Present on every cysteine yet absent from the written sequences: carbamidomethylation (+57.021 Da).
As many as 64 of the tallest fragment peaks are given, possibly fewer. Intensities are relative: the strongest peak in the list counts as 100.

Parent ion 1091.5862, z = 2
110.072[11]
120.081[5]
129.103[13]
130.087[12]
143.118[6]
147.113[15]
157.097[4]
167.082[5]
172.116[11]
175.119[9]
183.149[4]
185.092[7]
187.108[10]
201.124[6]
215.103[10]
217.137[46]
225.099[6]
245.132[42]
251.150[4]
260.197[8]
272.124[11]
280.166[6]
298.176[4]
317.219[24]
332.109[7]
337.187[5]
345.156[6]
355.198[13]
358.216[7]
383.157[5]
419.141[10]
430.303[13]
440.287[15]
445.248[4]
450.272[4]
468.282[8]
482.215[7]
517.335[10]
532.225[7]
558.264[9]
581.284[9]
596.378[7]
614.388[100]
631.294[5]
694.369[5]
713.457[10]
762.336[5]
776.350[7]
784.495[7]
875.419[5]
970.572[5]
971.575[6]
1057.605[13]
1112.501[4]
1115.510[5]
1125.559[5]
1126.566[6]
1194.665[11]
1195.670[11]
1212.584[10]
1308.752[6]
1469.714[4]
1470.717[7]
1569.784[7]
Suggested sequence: MLISSEDVLHSWAVPSLGLK (0.99)
Modified residues: none | Explained intensity: 79% | Backbone bonds with an ion: 16 of 19 | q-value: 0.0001 | Observed mass: 2181.158 Da | Order not shown by the fragments: M1-L2, S5-D7
Annotated peaks: immonium H at 110.07 | y(1)-H2O at 129.10 | y(1)-NH3 at 130.09 | y(1) at 147.11 | int. PS-CO at 157.10 | int. PS-H2O at 167.08 | int. PS at 185.09 | int. DV-CO at 187.11 | int. IS at 201.12 | int. DV at 215.10 | a(2) at 217.14 | int. HS at 225.10 | b(2) at 245.13 | int. LH at 251.15 | y(2) at 260.20 | int. PSL-H2O at 280.17 | int. PSL at 298.18 | y(3) at 317.22 | int. SED at 332.11 | int. SWA at 345.16 | int. AVPS at 355.20 | b(3) at 358.22 | int. SSED at 419.14 | y(4) at 430.30 | b(4) at 445.25 | int. PSLGL at 468.28 | int. HSWA at 482.22 | y(5) at 517.34 | y(6)-H2O at 596.38 | y(6) at 614.39 | y(7) at 713.46 | b(7) at 776.35 | y(8) at 784.50 | b(8) at 875.42 | y(9) at 970.57 | y(9) isotope at 971.58 | y(10) at 1057.61 | b(10) at 1125.56 | b(10) isotope at 1126.57 | y(11) at 1194.67 | y(11) isotope at 1195.67 | b(11) at 1212.58 | b(13) at 1469.71 | b(13) isotope at 1470.72

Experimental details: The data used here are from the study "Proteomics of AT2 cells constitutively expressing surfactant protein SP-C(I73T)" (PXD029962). The biological material was derived from Mus musculus. AT2 cells isolated, proteins extracted by MPLEx, reduced, alkylated, trypsin digested, C18 desalted; nanoLC (70 cm C18) on Q Exactive HF-X, data-dependent HCD, label-free. Sample conditions: strain: C57BL/6J; material: isolated lung alveolar type 2 cells; genotype: Sftpc I73T knock-in with Emc3 deletion in AT2 cells (I73T/CreERT;Emc3 flox/flox). Protein cleavage by trypsin. Precursors were fragmented using HCD.